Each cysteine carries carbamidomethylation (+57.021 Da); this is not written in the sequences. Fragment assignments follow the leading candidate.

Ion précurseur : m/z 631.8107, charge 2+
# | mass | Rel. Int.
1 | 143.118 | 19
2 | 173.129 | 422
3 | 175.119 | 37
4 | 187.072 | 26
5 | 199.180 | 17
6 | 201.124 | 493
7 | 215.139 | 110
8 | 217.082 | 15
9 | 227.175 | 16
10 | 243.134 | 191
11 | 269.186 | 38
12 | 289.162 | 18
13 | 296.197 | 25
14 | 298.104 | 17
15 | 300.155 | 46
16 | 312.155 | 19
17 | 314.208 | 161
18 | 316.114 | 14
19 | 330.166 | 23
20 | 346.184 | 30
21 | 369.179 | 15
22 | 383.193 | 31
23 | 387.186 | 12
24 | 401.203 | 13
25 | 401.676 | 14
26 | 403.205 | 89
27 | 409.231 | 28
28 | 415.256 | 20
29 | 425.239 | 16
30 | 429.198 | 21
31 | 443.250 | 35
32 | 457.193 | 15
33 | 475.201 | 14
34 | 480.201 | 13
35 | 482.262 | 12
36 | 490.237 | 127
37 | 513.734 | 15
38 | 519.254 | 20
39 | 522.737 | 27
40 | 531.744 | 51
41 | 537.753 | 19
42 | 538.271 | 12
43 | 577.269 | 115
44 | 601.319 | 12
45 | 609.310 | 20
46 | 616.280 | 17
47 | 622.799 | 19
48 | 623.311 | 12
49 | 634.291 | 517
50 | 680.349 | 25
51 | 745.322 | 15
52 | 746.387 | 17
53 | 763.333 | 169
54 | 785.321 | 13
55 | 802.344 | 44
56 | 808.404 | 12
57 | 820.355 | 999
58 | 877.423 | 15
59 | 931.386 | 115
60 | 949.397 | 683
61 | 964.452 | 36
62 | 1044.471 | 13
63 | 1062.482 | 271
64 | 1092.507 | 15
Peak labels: y1 = 175.119; y4 = 519.254; y6 = 746.387; y7 = 877.423; y8 = 964.452; y9 = 1092.507; y9-H2O 2+ = 537.753; b4-NH3 = 369.179; a2 = 143.118
Candidate peptides:
1. AVQSMNISQER | 0.90
PTMs: none
Mass error: -1.3 ppm
Intensity explained: 3%
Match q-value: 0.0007
Source protein: Methyl-accepting chemotaxis protein (VC_0216, Q9KVD0)
Protein positions: 464-474
Organism: Vibrio cholerae
Order not fixed by the main ion series: A1-V2, N6-I7, S8-E10
Probably co-isolated: SLLEGEGSSGGGGR (2+, m/z 631.80): b2 = 201.124; y3 = 289.162; b3 = 314.208; y4 = 346.184; y5 = 403.205; b4 = 443.250; y6 = 490.237; y7 = 577.269; y8 = 634.291; y9 = 763.333; y10 = 820.355; y11 = 949.397; y12 = 1062.482

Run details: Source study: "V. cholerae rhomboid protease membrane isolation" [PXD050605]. This sample is of Vibrio cholerae O1 biovar El Tor str. N16961 origin. Recorded for this sample: strain: N16961; material: membrane fraction; fraction: gel band 10. Cleavage enzyme: trypsin. Analysis was carried out on Orbitrap Fusion Lumos.